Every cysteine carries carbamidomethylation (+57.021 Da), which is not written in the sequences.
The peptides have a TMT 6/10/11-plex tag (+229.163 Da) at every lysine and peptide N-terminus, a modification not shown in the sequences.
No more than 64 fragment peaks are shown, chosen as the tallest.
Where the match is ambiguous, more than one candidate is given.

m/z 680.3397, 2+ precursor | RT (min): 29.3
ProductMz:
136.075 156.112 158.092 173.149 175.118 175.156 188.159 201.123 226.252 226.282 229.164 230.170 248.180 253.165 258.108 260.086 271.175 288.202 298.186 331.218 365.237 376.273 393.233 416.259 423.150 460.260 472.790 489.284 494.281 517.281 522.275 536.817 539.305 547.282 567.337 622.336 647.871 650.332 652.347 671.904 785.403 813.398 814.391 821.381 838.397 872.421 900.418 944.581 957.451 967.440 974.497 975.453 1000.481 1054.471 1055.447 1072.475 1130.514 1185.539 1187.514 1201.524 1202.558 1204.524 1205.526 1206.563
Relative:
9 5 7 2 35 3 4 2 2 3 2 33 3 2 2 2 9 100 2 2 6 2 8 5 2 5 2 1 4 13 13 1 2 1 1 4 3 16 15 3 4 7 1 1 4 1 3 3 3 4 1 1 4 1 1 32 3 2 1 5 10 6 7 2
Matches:
* YEQYSGDIR (confidence 99%)
Mass error: -1.5 ppm | Share of listed intensity explained: 70% | Bonds covered: 8 of 8 | Protein match: Dedicator of cytokinesis protein 10 (DOCK10, Q96BY6) | Residues: 127-135 | Residues the ladder does not order: none
Fragment ions:
m/z 288.202: y2
m/z 175.118: y1
m/z 230.170: tag ion
m/z 1072.475: b7
m/z 650.332: b3
m/z 522.275: b2
m/z 136.075: imm Y
m/z 271.175: y2-NH3
m/z 393.233: b1
m/z 813.398: b4
m/z 158.092: y1-NH3
m/z 365.237: a1
m/z 967.440: y8
m/z 494.281: a2
m/z 622.336: a3
m/z 838.397: y7
m/z 785.403: a4
m/z 900.418: b5
m/z 957.451: b6
m/z 260.086: int. SGD
m/z 423.150: int. YSGD
m/z 258.108: int. EQ
m/z 821.381: y7-NH3
m/z 1054.471: b7-H2O
m/z 1055.447: b7-NH3
m/z 547.282: y5

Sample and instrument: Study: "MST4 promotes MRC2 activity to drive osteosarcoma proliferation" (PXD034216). The sample was taken from Homo sapiens. Experimental condition: strain: SaOS-2; material: osteosarcoma cells; tmt mix: MST4 overexpression and empty vector control, three replicates each. Proteins were cut into peptides with trypsin. The measurements used Orbitrap Fusion as the mass spectrometer and HCD for fragmentation.